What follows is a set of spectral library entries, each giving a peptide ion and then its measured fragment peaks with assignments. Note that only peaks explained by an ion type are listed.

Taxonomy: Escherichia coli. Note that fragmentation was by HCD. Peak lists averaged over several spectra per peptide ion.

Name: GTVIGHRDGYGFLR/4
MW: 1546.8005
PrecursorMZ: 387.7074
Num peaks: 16
110.0724 16 immonium H
120.0819 53 immonium F
131.0825 23 a2
136.0768 53 immonium Y
158.0939 8 y1-NH3
159.0778 15 b2
175.1203 52 y1
240.1360 9 b3-H2O
288.2052 35 y2
374.1965 7 y9+++
430.8974 9 y11+++
435.2746 9 y3
492.3023 16 y4
560.7892 7 y9++
589.3006 100 y10++
645.8422 29 y11++
Chance of being right: 99%

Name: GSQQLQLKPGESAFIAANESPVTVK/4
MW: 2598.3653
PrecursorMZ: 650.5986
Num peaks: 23
185.1290 47 internal IA
186.0884 19 internal AN
197.1292 30 internal PV
242.1868 24 internal LK
244.0940 23 internal NE
284.1252 32 internal PGE
347.2303 43 y3
401.1800 18 b4
514.2655 33 b5
543.3547 93 y5
589.2642 24 internal PGESAF
630.3861 100 y6
642.3234 25 b6
662.8476 22 b13++
736.3833 30 b14++
755.4069 35 b7
856.4450 29 y8-NH3
873.4709 96 y8
927.4813 36 y9-NH3
944.5089 73 y9
998.5217 36 y10-NH3
1015.5471 59 y10
1324.6965 24 b13
Chance of being right: 99%